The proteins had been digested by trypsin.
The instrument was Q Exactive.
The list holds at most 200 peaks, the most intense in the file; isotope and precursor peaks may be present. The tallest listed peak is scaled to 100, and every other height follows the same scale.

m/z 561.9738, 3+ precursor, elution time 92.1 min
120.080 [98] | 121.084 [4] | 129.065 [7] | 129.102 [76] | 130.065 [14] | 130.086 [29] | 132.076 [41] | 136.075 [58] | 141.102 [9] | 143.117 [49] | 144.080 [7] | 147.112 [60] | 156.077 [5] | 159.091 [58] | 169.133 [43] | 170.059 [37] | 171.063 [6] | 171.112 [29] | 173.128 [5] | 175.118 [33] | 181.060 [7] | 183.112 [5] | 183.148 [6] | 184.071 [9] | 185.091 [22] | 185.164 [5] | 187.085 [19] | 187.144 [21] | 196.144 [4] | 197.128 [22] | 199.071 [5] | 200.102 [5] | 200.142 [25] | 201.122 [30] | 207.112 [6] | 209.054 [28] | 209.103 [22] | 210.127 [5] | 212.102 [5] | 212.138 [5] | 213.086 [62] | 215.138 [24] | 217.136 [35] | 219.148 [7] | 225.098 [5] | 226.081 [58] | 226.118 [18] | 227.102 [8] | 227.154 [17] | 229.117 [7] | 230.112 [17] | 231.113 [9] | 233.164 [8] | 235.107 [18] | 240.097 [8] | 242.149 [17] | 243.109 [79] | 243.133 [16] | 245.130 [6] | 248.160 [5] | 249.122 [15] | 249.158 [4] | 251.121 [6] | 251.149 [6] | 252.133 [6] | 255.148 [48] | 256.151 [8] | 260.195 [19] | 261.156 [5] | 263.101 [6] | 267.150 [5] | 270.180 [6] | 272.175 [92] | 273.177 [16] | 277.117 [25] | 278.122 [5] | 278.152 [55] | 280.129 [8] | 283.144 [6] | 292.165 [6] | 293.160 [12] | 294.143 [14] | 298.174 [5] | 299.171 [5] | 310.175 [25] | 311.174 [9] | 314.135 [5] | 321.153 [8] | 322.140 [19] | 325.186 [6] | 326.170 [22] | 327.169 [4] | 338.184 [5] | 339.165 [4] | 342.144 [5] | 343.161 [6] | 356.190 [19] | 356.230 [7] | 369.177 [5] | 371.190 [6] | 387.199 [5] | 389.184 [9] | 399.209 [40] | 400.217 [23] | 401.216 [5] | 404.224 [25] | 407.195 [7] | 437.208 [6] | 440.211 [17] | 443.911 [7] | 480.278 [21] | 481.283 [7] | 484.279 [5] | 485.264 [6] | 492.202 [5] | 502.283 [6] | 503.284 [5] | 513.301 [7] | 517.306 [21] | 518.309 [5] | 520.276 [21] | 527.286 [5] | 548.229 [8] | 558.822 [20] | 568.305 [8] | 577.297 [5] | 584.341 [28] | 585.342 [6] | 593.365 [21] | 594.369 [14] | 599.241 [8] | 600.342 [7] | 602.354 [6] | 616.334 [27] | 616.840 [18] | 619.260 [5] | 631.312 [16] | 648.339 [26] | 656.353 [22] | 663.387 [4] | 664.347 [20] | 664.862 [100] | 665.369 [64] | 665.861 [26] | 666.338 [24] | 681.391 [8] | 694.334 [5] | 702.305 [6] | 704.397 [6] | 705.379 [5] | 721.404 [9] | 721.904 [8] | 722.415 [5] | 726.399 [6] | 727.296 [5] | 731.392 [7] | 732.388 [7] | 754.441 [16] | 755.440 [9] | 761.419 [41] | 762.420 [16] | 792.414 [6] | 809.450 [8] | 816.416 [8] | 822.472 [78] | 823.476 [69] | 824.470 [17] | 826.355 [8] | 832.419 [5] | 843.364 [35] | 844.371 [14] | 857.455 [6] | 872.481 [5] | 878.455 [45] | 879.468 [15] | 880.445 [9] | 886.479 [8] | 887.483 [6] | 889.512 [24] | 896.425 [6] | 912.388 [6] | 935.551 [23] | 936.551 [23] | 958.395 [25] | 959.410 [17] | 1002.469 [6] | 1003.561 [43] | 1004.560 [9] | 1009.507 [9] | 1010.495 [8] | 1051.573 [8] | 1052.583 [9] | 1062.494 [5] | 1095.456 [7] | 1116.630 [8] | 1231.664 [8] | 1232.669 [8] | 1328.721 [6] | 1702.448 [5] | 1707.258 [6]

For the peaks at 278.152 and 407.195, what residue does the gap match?
The two peaks differ by 129.043; this matches glutamate (E), residue mass 129.043.

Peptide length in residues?
Number of residues: 14.

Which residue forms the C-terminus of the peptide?
Residue: lysine (K).

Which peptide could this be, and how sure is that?
NQLPDINKLQLEMK
ID confidence: 99%

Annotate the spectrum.
m/z 129.102: y1-H2O+
m/z 130.086: y1-NH3+
m/z 147.112: y1+
m/z 225.098: b2-H2O+
m/z 226.081: b2-NH3+
m/z 243.109: b2+
m/z 278.152: y2+
m/z 326.170: internal-LPD
m/z 338.184: b3-H2O+
m/z 339.165: b3-NH3+
m/z 343.161: internal-DIN
m/z 356.190: b3+
m/z 371.190: internal-QLE
m/z 389.184: y3-H2O+
m/z 407.195: y3+
m/z 440.211: internal-PDIN
m/z 502.283: y8++
m/z 520.276: y4+
m/z 558.822: y9++
m/z 568.305: internal-PDINK
m/z 616.334: y10++
m/z 616.840: y10++ M+1
m/z 631.312: y5-NH3+
m/z 648.339: y5+
m/z 656.353: y11-NH3++
m/z 664.862: y11++
m/z 665.369: y11++ M+1
m/z 681.391: internal-PDINKL
m/z 721.404: y12++
m/z 721.904: y12++ M+1
m/z 761.419: y6+
m/z 762.420: y6+ M+1
m/z 872.481: y7-NH3+
m/z 889.512: y7+
m/z 1003.561: y8+
m/z 1004.560: y8+ M+1
m/z 1116.630: y9+
m/z 1231.664: y10+
m/z 1232.669: y10+ M+1
m/z 1328.721: y11+

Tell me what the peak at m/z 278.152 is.
The m/z 278.152 peak is y2+, meaning the last 2 residues (MK), charge 1+.